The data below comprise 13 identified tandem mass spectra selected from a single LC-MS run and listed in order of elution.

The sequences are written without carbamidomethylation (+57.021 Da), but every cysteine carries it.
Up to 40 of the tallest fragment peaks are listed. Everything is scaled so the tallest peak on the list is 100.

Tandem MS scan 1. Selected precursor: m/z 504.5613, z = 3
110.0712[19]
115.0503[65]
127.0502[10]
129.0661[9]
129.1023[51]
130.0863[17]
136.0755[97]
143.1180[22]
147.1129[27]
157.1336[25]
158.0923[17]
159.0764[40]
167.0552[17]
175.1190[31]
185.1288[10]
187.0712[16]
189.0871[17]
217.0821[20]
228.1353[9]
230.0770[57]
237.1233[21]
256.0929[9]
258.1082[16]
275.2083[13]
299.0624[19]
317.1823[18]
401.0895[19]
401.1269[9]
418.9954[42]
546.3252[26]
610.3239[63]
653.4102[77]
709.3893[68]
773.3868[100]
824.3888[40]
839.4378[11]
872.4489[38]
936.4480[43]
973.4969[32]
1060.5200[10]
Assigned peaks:
- 147.1129: y1+ +K
- 275.2083: y2+ +K
- 610.3239: y5+ +STM[Oxidation]
- 773.3868: y6+ +Y
- 936.4480: y7+ +Y
- 115.0503: b2+ +GG
- 230.0770: b3+ +D
- 129.1023: y1-H2O+
- 130.0863: y1-NH3+
- 546.3252: y5-CH4SO+
- 709.3893: y6-CH4SO+
- 872.4489: y7-CH4SO+
- 973.4969: y8-CH4SO+
- 136.0755: imm Y
Top candidate: GGDASSTYYSTM[Oxidation]KK 0.99
Modified residues: oxidation on M12
Chemical formula: C63H98N16O25S

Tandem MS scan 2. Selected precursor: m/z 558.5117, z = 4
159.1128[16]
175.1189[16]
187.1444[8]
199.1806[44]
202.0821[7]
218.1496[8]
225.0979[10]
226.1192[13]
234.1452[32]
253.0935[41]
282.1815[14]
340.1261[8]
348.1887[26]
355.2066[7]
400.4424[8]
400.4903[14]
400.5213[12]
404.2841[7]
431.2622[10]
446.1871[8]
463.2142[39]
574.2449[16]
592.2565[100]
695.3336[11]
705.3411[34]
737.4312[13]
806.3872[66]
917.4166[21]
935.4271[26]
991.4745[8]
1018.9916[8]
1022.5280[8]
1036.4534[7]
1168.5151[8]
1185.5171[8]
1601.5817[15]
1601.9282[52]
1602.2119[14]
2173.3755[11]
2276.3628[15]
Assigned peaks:
- 234.1452: y2+ +SK
- 348.1887: y3+ +N
- 463.2142: y4+ +D
- 592.2565: y5+ +E
- 705.3411: y6+ +I
- 806.3872: y7+ +T
- 935.4271: y8+ +E
- 695.3336: b6+
- 1168.5151: b10+
- 446.1871: y4-NH3+
- 574.2449: y5-H2O+
- 917.4166: y8-H2O+
- 1036.4534: b9-H2O+
- 199.1806: a2+
- 202.0821: internal NS
- 225.0979: internal HS
- 253.0935: internal DH
- 340.1261: internal DHS
Top candidate: LLDHSEMNNNKETIEDNSK 0.99
Modified residues: none
Chemical formula: C90H147N27O37S

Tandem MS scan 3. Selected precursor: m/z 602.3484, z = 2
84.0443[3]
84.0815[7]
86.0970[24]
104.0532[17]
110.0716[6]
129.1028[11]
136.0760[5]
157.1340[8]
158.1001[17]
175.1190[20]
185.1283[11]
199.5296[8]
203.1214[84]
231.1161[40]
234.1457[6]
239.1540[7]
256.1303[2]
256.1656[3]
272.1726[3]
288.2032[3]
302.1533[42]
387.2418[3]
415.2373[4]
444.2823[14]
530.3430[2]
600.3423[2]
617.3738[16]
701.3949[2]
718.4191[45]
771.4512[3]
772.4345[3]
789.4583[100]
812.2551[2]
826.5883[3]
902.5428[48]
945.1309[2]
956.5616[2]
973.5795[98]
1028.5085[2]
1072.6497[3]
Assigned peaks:
- 175.1190: y1+ +R
- 530.3430: y4+ +NLK
- 617.3738: y5+ +S
- 718.4191: y6+ +T
- 789.4583: y7+ +A
- 902.5428: y8+ +L
- 973.5795: y9+ +A
- 1072.6497: y10+ +V
- 231.1161: b2+ +MV
- 302.1533: b3+ +A
- 415.2373: b4+ +L
- 600.3423: y5-NH3+
- 701.3949: y6-NH3+
- 771.4512: y7-H2O+
- 772.4345: y7-NH3+
- 956.5616: y9-NH3+
- 203.1214: a2+
- 387.2418: a4+
- 157.1340: internal AL-CO
- 185.1283: internal AL
- 256.1656: internal ALA
- 84.0815: imm K-NH3
- 86.0970: imm L/I
- 104.0532: imm M
Top candidate: MVALATSNLKR 0.99
Modified residues: none
Chemical formula: C51H94N16O15S

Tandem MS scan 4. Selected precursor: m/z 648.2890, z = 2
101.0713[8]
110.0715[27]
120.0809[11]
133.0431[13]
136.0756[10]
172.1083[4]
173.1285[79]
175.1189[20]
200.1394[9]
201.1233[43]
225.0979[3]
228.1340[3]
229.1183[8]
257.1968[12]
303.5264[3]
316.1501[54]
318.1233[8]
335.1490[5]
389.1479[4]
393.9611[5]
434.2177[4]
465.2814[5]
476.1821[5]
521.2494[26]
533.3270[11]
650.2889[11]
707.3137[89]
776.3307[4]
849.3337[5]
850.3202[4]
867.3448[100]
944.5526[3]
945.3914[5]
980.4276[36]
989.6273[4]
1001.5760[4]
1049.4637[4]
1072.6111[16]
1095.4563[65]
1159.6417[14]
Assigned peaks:
- 175.1189: y1+ +R
- 335.1490: y2+ +C
- 434.2177: y3+ +V
- 521.2494: y4+ +S
- 650.2889: y5+ +E
- 707.3137: y6+ +G
- 867.3448: y7+ +C
- 980.4276: y8+ +L
- 1095.4563: y9+ +D
- 201.1233: b2+ +SL
- 316.1501: b3+ +D
- 318.1233: y2-NH3+
- 849.3337: y7-H2O+
- 850.3202: y7-NH3+
- 173.1285: a2+
- 229.1183: internal LD
- 389.1479: internal DLC
- 476.1821: internal ESVC
- 133.0431: imm C(cam)
Top candidate: SLDLCGESVCR 0.99
Modified residues: only the fixed ones
Chemical formula: C50H86N16O20S2
Apparently also in the isolation window: HSAGYVLSPPLR, 2+, precursor 648.86. Ions: b2+ 225.0979, y8+ 944.5526, y9+ 1001.5760, y10+ 1072.6111, y11+ 1159.6417

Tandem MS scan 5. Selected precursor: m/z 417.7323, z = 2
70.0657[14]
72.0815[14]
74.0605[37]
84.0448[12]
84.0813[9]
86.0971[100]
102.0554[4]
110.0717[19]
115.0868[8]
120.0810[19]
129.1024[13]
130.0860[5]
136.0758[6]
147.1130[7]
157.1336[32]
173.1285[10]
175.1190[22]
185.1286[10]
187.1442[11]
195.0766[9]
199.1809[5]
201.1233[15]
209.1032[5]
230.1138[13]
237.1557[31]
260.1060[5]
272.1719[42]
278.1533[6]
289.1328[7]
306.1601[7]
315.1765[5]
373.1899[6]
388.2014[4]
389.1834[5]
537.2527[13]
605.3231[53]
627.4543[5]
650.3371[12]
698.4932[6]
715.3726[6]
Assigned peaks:
- 147.1130: y1+ +K
- 278.1533: y2+ +M
- 537.2527: y4+ +MQ
- 650.3371: y5+ +L
- 185.1286: b2+ +AL
- 129.1024: y1-H2O+
- 130.0860: y1-NH3+
- 388.2014: y3-H2O+
- 389.1834: y3-NH3+
- 157.1336: a2+
- 373.1899: internal LMQ
- 84.0448: imm Q-NH3
- 84.0813: imm K-NH3
- 86.0971: imm L/I
Top candidate: ALLMQMK 0.99
Modified residues: none
Chemical formula: C36H67N9O9S2

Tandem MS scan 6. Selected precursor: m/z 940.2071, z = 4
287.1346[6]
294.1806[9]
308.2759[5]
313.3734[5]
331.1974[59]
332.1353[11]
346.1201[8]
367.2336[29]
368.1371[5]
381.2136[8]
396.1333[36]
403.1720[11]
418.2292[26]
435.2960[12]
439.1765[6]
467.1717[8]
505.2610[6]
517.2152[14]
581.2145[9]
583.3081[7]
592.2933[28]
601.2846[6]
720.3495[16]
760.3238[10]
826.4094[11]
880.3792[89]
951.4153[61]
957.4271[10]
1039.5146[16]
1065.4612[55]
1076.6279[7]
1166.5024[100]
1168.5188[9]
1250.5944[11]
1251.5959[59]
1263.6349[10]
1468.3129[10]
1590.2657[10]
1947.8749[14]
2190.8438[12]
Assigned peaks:
- 331.1974: y3+ +PSK
- 418.2292: y4+ +S
- 505.2610: y5+ +S
- 592.2933: y6+ +S
- 720.3495: y7+ +Q
- 880.3792: y8+ +C
- 951.4153: y9+ +A
- 1065.4612: y10+ +N
- 1166.5024: y11+ +T
- 435.2960: b4-NH3+
- 287.1346: internal TNA
- 346.1201: internal NAC
Top candidate: LKPIPQPTTEKSEQLNDLTEDDVTNACQSSSPSK 0.90
Modified residues: only the fixed ones
Chemical formula: C156H257N43O62S

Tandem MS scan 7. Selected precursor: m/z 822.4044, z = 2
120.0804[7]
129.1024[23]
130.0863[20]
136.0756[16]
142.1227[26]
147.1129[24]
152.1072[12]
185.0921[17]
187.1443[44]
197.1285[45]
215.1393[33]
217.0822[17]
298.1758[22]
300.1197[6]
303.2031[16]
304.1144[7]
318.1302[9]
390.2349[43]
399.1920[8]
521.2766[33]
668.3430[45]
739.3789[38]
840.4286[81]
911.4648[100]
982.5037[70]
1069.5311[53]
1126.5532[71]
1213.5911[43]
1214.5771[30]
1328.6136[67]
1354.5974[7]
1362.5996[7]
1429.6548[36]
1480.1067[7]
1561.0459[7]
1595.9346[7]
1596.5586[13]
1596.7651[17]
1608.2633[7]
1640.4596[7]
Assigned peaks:
- 147.1129: y1+ +K
- 303.2031: y3+ +GV
- 390.2349: y4+ +S
- 521.2766: y5+ +M
- 668.3430: y6+ +F
- 739.3789: y7+ +A
- 840.4286: y8+ +T
- 911.4648: y9+ +A
- 982.5037: y10+ +A
- 1069.5311: y11+ +S
- 1126.5532: y12+ +G
- 1213.5911: y13+ +S
- 1328.6136: y14+ +D
- 1429.6548: y15+ +T
- 215.1393: b2+ +LT
- 129.1024: y1-H2O+
- 130.0863: y1-NH3+
- 197.1285: b2-H2O+
- 298.1758: b3-H2O+
- 187.1443: a2+
- 217.0822: internal TD
- 300.1197: internal TTD-H2O
- 304.1144: internal TDS
- 318.1302: internal TTD
- 120.0804: imm F
Top candidate: LTTDSGSAATAFMSGVK 0.99
Modified residues: none
Chemical formula: C69H114N18O26S

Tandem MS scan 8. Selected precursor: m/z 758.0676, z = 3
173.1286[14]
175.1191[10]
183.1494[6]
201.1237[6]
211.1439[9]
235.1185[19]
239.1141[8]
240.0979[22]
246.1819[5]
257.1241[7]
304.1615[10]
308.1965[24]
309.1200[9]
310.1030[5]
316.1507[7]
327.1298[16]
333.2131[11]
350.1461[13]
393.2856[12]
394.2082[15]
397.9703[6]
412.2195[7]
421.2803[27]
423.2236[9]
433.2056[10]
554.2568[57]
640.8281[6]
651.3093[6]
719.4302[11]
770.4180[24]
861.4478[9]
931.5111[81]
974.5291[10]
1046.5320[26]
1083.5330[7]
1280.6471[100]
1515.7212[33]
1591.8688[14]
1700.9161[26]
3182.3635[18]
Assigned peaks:
- 246.1819: y2+ +VK
- 333.2131: y3+ +S
- 719.4302: y7+
- 931.5111: y9+ +PD
- 1046.5320: y10+ +D
- 1280.6471: y12+ +PH
- 640.8281: y12++
- 1700.9161: y16+
- 257.1241: b2+ +QQ
- 239.1141: b2-H2O+
- 240.0979: b2-NH3+
- 327.1298: b3-NH3+
- 554.2568: b5-H2O+
- 651.3093: b6-H2O+
- 861.4478: b8-H2O+
- 974.5291: b9-H2O+
- 173.1286: internal SI-CO
- 183.1494: internal PI-CO
- 201.1237: internal SI
- 211.1439: internal PI
- 235.1185: internal PH
- 308.1965: internal PPI
- 316.1507: internal SID
- 350.1461: internal PHD
- 421.2803: internal PPII
- 423.2236: internal IDPP
Top candidate: QQSIDPPIIPHDPDVTSVSVK 0.90
Modified residues: none
Chemical formula: C100H162N26O34

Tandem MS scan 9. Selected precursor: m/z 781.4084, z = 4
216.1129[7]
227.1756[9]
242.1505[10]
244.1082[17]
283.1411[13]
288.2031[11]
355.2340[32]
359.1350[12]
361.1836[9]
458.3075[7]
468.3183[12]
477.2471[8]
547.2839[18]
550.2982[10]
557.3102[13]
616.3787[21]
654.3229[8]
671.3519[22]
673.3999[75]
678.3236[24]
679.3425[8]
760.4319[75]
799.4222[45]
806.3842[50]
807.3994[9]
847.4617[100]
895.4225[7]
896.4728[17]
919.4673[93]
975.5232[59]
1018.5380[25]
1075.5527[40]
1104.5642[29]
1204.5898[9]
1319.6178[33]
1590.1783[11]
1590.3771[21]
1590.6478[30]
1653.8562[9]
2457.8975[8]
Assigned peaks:
- 288.2031: y2+ +LR
- 458.3075: y4+ +AV
- 616.3787: y6+ +GT
- 673.3999: y7+ +G
- 760.4319: y8+ +S
- 847.4617: y9+ +S
- 975.5232: y10+ +Q
- 1104.5642: y11+ +E
- 1653.8562: y18+
- 227.1756: b2+ +LI
- 355.2340: b3+ +Q
- 468.3183: b4+ +I
- 799.4222: b7+ +SDE
- 896.4728: b8+ +P
- 242.1505: internal IQ
- 283.1411: internal PAN
- 477.2471: internal PPPAN
- 557.3102: internal PPPPPA
Top candidate: LIQISDEPPPPPANPGPGGALEQSSGGTAVLR 0.90
Modified residues: none
Chemical formula: C136H220N38O46
Apparently also in the isolation window: GWDEGVIQMSVGER, 2+, precursor 781.87. Ions: b2+ 244.1082, b3+ 359.1350, y3+ 361.1836, y5+ 547.2839, y6+ 678.3236, y7+ 806.3842, y8+ 919.4673, y9+ 1018.5380, y10+ 1075.5527, y12+ 1319.6178

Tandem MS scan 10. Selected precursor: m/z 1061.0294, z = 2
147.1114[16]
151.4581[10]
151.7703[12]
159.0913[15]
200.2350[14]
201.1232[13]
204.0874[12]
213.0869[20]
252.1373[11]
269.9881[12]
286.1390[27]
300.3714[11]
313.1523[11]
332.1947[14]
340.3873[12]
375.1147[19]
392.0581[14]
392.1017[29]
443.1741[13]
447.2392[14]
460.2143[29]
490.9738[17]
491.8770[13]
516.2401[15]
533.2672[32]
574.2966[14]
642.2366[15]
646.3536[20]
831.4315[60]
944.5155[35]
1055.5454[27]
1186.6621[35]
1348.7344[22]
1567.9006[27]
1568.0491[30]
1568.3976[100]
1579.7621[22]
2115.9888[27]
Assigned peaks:
- 147.1114: y1+ +K
- 332.1947: y3+ +AN
- 533.2672: y5+ +SN
- 646.3536: y6+ +L
- 831.4315: y8+ +GQ
- 944.5155: y9+ +L
- 1348.7344: y12+ +YLQ
- 375.1147: b4+
- 516.2401: y5-NH3+
- 1055.5454: y10-NH3+
- 642.2366: b7-H2O+
- 286.1390: internal DLG
Top candidate: GSDDLGDLYLQLGQLSNANK 0.90
Modified residues: none
Chemical formula: C90H145N25O34

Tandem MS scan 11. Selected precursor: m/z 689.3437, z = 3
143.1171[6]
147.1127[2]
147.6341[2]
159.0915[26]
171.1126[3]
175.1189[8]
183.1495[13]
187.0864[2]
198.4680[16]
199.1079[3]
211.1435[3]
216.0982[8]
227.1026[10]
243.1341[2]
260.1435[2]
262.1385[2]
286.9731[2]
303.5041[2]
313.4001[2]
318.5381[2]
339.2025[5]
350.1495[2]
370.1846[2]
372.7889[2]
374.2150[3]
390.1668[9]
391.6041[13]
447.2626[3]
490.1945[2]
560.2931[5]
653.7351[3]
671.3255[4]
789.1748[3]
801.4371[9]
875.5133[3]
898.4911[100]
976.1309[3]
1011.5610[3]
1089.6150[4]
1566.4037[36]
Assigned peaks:
- 175.1189: y1+ +R
- 374.2150: y3+ +AQ
- 560.2931: y4+ +W
- 801.4371: y6+ +IQ
- 898.4911: y7+ +P
- 216.0982: b2+ +TN
- 671.3255: y5-NH3+
- 171.1126: internal TP-CO
- 183.1495: internal IP-CO
- 199.1079: internal TP
- 211.1435: internal IP
- 227.1026: internal PE
- 339.2025: internal PIQ
- 350.1495: internal YW
- 390.1668: internal PEY
- 159.0915: imm W
Top candidate: TNYTPEYWIPIQWAQR 0.90
Modified residues: none
Chemical formula: C98H136N24O26

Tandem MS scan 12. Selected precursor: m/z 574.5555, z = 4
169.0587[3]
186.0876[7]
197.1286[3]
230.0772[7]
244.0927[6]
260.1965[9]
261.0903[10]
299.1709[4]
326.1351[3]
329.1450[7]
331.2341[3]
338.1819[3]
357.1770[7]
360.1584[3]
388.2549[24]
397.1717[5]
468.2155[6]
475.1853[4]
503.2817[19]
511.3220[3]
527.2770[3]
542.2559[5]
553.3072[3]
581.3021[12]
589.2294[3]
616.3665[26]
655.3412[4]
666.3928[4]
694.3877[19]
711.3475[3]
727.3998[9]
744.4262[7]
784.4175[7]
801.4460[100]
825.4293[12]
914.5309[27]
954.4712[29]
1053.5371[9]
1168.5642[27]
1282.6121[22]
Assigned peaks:
- 260.1965: y2+ +LK
- 331.2341: y3+ +A
- 388.2549: y4+ +G
- 503.2817: y5+ +D
- 616.3665: y6+ +L
- 744.4262: y7+ +Q
- 801.4460: y8+ +G
- 914.5309: y9+ +L
- 727.3998: y20+++
- 468.2155: b4+
- 581.3021: b5+ +L
- 694.3877: b6+ +I
- 825.4293: b7+ +M
- 954.4712: b8+ +E
- 1053.5371: b9+ +V
- 527.2770: b9++
- 1168.5642: b10+ +D
- 1282.6121: b11+ +N
- 784.4175: y8-NH3+
- 553.3072: a5+
- 666.3928: a6+
- 186.0876: internal GQ
- 230.0772: internal DN
- 244.0927: internal DGA
- 261.0903: internal ME
- 299.1709: internal LGQ
- 329.1450: internal VDN
- 338.1819: internal SHL
- 357.1770: internal QLD
- 360.1584: internal MEV
- 475.1853: internal MEVD
Top candidate: DKSHLIMEVDNVLGQLDGALK 0.99
Modified residues: none
Chemical formula: C99H167N27O33S

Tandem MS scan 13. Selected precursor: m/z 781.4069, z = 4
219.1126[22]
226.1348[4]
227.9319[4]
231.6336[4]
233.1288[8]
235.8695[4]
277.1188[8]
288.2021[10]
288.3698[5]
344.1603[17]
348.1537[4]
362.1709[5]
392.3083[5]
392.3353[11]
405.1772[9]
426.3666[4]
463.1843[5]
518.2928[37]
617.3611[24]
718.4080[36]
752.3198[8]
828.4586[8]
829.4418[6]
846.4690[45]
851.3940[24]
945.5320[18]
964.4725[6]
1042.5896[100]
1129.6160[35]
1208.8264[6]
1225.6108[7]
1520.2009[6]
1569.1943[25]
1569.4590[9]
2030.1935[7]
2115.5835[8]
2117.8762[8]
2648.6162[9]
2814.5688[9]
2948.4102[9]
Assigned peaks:
- 288.2021: y2+ +LR
- 518.2928: y4+ +TE
- 617.3611: y5+ +V
- 718.4080: y6+ +T
- 846.4690: y7+ +Q
- 945.5320: y8+ +V
- 1042.5896: y9+ +P
- 1129.6160: y10+ +S
- 219.1126: b2+ +AF
- 405.1772: b4+ +AD
- 752.3198: b7+ +AFE
- 851.3940: b8+ +V
- 964.4725: b9+ +I
- 828.4586: y7-H2O+
- 829.4418: y7-NH3+
- 277.1188: internal FE
- 344.1603: internal PYT-H2O
- 348.1537: internal AFE
- 362.1709: internal PYT
- 463.1843: internal DAFE
Top candidate: AFADAFEVIPYTLAENAGLSPVQTVTELR 0.90
Modified residues: none
Chemical formula: C142H220N34O45

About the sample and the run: The sample material stems from Schistosoma mansoni. Recorded for this sample: material: esophageal fragment; time: adult, 45 days after mouse infection. Protease used: trypsin.